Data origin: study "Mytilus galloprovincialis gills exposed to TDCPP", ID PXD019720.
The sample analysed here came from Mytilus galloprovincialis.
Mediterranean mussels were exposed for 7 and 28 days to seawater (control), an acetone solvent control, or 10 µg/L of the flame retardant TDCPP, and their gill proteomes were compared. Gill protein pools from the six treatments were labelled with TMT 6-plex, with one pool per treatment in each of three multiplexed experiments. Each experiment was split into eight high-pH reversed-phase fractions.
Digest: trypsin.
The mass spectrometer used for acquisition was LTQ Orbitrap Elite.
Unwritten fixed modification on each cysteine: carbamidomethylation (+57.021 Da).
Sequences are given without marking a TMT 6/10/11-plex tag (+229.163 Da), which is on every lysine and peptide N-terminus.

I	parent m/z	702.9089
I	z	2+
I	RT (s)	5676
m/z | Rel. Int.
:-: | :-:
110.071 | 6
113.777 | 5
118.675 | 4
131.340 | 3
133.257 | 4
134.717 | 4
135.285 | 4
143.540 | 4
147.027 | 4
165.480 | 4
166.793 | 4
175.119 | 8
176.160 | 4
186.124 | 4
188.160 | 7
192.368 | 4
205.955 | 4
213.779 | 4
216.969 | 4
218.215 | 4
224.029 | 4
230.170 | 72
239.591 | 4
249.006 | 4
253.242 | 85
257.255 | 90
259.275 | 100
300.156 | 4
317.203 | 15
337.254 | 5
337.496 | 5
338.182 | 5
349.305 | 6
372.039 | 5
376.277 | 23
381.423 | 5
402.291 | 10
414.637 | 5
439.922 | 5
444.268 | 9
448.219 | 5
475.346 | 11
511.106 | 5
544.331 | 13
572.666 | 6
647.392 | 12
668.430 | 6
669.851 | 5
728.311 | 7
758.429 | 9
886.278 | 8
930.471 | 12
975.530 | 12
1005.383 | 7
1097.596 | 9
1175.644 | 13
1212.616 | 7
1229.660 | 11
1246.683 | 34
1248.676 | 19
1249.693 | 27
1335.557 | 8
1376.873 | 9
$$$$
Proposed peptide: SINVDGDVK [good, 90%]
Precursor error: +0.5 ppm
Matched intensity: 23%
Bonds covered: 6 of 8
Species: Mytilus galloprovincialis
Order taken from the database: V4-D5, G6-D7
Peak identities:
mz,ion
230.170,intact tag
376.277,y1
317.203,b1
544.331,b3
930.471,b7
975.530,y7
647.392,y4
475.346,y2
402.291,a2
758.429,b5